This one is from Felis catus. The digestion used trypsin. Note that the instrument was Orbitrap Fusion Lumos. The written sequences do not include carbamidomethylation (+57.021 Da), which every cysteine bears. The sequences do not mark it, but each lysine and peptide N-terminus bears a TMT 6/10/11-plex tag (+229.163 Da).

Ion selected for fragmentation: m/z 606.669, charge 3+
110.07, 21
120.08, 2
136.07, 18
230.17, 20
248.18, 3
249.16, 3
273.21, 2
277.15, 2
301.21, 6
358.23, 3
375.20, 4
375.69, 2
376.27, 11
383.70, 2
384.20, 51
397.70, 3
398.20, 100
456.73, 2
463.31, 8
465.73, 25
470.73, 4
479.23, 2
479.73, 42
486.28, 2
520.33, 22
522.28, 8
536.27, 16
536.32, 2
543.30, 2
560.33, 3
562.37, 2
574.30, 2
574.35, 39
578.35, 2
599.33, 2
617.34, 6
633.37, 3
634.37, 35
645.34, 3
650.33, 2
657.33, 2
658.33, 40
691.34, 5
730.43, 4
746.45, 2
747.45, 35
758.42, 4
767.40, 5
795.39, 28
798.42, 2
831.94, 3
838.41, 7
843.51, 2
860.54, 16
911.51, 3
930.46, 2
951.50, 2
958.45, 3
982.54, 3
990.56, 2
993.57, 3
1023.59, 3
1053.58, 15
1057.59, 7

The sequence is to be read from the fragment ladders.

Precursor record: m/z 606.669 | charge 3+ | neutral mass 1816.985 Da.

For the y series, read from the C-terminus and start from water plus a proton (19.018):
y1 376.27: +357.25 = K(+229.16)
y2 463.31: +87.04 = S
y3 520.33: +57.02 = G
y4 634.37: +114.04 = N
y5 747.45: +113.08 = L/I
y6 860.54: +113.09 = L/I
y7 1023.59: +163.05 = Y
Last y ion to MH+: 794.40 = a gap, left open

b fragments, read from the N-terminus, starting with one proton (1.007):
b1 358.23: +357.22 = Q with the terminal +229.16
b2 486.28: +128.05 = Q
b3 543.30: +57.02 = G
b4 658.33: +115.03 = D
b5 795.39: +137.06 = H
b6 958.45: +163.06 = Y

Spectrum assigned to QQGDHYILNGSK (calc. 1816.984 Da). The mass differences alone cannot distinguish L from I.

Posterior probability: 99%
Explained peaks:
- 376.27: y1
- 463.31: y2
- 520.33: y3
- 634.37: y4
- 747.45: y5
- 860.54: y6
- 1023.59: y7
- 358.23: b1
- 486.28: b2
- 543.30: b3
- 658.33: b4
- 795.39: b5
- 398.20: b5²⁺
- 958.45: b6
- 479.73: b6²⁺
- 536.27: b7²⁺
- 617.34: y4-NH3
- 730.43: y5-NH3
- 843.51: y6-NH3
- 470.73: b6-H2O²⁺
- 767.40: a5
- 930.46: a6
- 249.16: int(YI-CO)
- 277.15: int(YI)
- 110.07: imm H
- 136.07: imm Y
- 230.17: cleaved tag